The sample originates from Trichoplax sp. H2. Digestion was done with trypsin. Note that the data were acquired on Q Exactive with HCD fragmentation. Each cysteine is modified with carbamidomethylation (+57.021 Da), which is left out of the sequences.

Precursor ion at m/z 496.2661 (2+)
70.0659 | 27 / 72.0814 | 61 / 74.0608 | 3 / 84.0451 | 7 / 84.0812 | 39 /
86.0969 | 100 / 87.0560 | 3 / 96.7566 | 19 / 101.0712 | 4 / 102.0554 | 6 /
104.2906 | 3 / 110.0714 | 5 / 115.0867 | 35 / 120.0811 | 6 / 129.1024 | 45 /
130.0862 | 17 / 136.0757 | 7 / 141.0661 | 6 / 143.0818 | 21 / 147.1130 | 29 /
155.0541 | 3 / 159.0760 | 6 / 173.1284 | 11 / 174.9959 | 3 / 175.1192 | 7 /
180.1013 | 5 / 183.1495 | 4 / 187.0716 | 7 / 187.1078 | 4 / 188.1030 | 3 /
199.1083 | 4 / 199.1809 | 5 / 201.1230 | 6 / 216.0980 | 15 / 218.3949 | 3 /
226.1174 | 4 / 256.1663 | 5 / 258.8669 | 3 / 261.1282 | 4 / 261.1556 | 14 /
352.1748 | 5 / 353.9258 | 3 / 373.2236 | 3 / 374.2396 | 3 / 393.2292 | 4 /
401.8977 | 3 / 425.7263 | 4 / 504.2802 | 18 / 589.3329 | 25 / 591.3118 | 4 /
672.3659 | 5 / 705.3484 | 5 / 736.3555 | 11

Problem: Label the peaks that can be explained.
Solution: y1 +K 147.1130, y2 +N 261.1556, y3 +L 374.2396, y5 +SQ 589.3329, b2 +AA 143.0818, b3 +L 256.1663, y1-H2O 129.1024, y1-NH3 130.0862, y6-CH4SO 672.3659, a2 115.0867, imm. Q-NH3 84.0451, imm. K-NH3 84.0812, imm. L/I 86.0969, imm. N 87.0560, imm. Q 101.0712

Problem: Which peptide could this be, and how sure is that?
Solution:
1. AALM(ox)SQLNK 99%

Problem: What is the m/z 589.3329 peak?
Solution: For m/z 589.3329, the assignment is y5: the last 5 residues (SQLNK), charge 1+.

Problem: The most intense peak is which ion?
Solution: It is imm. L/I at m/z 86.0969: the immonium ion of leucine or isoleucine.